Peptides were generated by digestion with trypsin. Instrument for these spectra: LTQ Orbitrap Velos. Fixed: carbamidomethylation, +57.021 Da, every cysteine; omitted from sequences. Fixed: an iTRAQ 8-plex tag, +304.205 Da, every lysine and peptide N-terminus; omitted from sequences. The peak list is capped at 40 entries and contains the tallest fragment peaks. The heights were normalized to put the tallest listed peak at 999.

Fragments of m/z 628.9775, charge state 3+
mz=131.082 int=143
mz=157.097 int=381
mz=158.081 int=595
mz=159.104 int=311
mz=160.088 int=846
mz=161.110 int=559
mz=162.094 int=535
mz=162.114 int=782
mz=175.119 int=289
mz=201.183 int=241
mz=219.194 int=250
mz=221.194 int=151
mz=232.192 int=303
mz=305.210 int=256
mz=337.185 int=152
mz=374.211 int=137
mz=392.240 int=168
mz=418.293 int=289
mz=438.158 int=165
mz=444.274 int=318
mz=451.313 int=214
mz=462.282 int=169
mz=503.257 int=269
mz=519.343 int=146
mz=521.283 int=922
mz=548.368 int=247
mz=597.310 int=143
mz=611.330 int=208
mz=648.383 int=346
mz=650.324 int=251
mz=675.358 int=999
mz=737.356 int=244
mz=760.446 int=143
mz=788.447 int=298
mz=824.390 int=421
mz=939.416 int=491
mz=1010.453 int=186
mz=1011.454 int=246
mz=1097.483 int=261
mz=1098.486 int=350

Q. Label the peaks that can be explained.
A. 175.119 y1; 374.211 y3; 503.257 y4; 650.324 y5; 737.356 y6; 824.390 y7; 939.416 y8; 1010.453 y9; 1097.483 y10; 392.240 b1; 521.283 b2; 675.358 b4; 788.447 b5; 760.446 a5; 305.210 tag ion; 1098.486 y10 isotope

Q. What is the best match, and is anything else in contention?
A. SEPGLSADSSFEQAR
Confidence in the match: 99%

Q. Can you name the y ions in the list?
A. y1, y3, y4, y5, y6, y7, y8, y9 and y10.

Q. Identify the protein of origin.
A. Rab proteins geranylgeranyltransferase component (PHATR_43871, B5Y4L4), residues 602 to 616.

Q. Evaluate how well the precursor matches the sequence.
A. Error in ppm: -3.2 (calculated m/z 628.9795).

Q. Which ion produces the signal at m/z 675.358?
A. mz=675.358; ion=b4; description=the first 4 residues (SEPG), charge 1+